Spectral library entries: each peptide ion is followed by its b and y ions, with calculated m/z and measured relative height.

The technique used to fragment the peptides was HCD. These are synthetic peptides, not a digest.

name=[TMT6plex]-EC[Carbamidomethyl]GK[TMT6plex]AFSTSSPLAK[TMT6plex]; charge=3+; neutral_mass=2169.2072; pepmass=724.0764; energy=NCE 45
mz  rel. int.  label
359.213  52  b1
376.276  100  y1
447.313  93  y2
467.265  24  b4 2+
502.784  21  b5 2+
519.243  24  b2
560.397  34  y3
619.834  18  b7 2+
657.450  86  y4
670.358  17  b8 2+
713.874  21  b9 2+
744.482  18  y5
757.390  19  b10 2+
831.514  17  y6
932.561  10  y7
933.523  23  b4
1004.560  11  b5
1019.593  12  y8
1151.628  11  b6
1238.660  9  b7
//

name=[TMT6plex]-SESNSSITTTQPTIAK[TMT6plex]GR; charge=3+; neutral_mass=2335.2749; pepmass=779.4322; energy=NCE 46
mz  rel. int.  label
175.119  24  y1
232.140  12  y2
317.202  30  b1
387.263  3  y5 2+
446.245  56  b2
486.314  15  y7 2+
533.277  40  b3
589.398  6  y3
647.320  66  b4
660.435  14  y4
734.352  56  b5
773.519  8  y5
821.384  100  b6
874.567  8  y6
934.468  17  b7
971.620  52  y7
1035.516  9  b8
1099.678  4  y8
1200.726  5  y9
1301.774  5  y10
1402.822  4  y11
//

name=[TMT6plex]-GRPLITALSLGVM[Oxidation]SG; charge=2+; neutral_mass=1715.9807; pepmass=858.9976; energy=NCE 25
mz  rel. int.  label
310.107  38  y3
409.175  8  y4
526.345  6  b8 2+
569.861  6  b9 2+
579.281  10  y6
626.403  18  b10 2+
654.914  43  b11 2+
666.313  8  y7
704.448  66  b12 2+
766.514  9  b5
777.966  100  b13 2+
821.482  56  b14 2+
1051.682  17  b8
1138.715  10  b9
1251.799  22  b10
1308.820  6  b11
1407.889  22  b12
//

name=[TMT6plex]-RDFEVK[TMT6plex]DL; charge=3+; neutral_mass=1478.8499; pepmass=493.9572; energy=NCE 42
mz  rel. int.  label
132.102  15  y1
193.639  23  b1 2+
247.129  11  y2
251.153  100  b2 2+
324.687  9  b3 2+
389.208  75  b4 2+
438.742  16  b5 2+
501.298  15  b2
604.387  53  y3
617.371  4  b6 2+
648.367  6  b3
703.455  18  y4
777.409  28  b4
832.498  6  y5
876.478  15  b5
979.566  5  y6
1094.593  2  y7
//

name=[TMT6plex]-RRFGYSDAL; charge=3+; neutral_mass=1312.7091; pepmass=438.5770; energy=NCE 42
mz  rel. int.  label
132.102  90  y1
193.639  1  b1 2+
203.139  9  y2
271.690  9  b2 2+
345.224  2  b3 2+
373.735  18  b4 2+
386.271  6  b1
455.266  18  b5 2+
498.782  46  b6 2+
556.296  100  b7 2+
//

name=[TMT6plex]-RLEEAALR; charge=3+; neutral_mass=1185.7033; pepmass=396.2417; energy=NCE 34
mz  rel. int.  label
175.119  100  y1
180.124  4  y3 2+
193.639  36  b1 2+
215.642  4  y4 2+
250.181  3  b2 2+
288.203  20  y2
314.703  32  b3 2+
359.240  28  y3
379.224  25  b4 2+
386.271  1  b1
414.742  25  b5 2+
430.277  27  y4
450.261  34  b6 2+
506.803  8  b7 2+
559.320  9  y5
688.362  2  y6
//

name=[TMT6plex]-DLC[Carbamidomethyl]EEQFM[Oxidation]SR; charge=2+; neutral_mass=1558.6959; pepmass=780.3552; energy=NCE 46
mz  rel. int.  label
175.119  53  y1
262.151  23  y2
345.197  100  b1
458.281  37  b2
618.312  43  b3
747.354  48  b4
876.397  35  b5
1004.456  12  b6
1151.524  11  b7
//

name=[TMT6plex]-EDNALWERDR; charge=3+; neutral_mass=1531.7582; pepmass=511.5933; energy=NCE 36
mz  rel. int.  label
175.119  72  y1
223.627  26  y3 2+
288.148  3  y4 2+
290.146  11  y2
359.213  9  b1
381.188  9  y5 2+
437.730  5  y6 2+
446.247  3  y3
473.249  9  y7 2+
474.240  53  b2
530.270  61  y8 2+
575.290  4  y4
587.784  17  y9 2+
588.283  86  b3
622.317  7  b8 2+
659.320  100  b4
679.831  55  b9 2+
761.369  9  y5
772.404  39  b5
874.453  2  y6
958.483  5  b6
1087.526  5  b7
//

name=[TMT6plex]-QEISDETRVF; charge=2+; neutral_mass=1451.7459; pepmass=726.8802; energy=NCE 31
mz  rel. int.  label
166.086  7  y1
265.155  7  y2
358.229  22  b1
421.256  4  y3
487.271  39  b2
522.303  73  y4
594.807  79  b8 2+
644.341  33  b9 2+
651.346  68  y5
687.387  16  b4
766.373  5  y6
802.414  100  b5
853.405  17  y7
931.457  82  b6
966.489  25  y8
1032.505  12  b7
1095.532  31  y9
//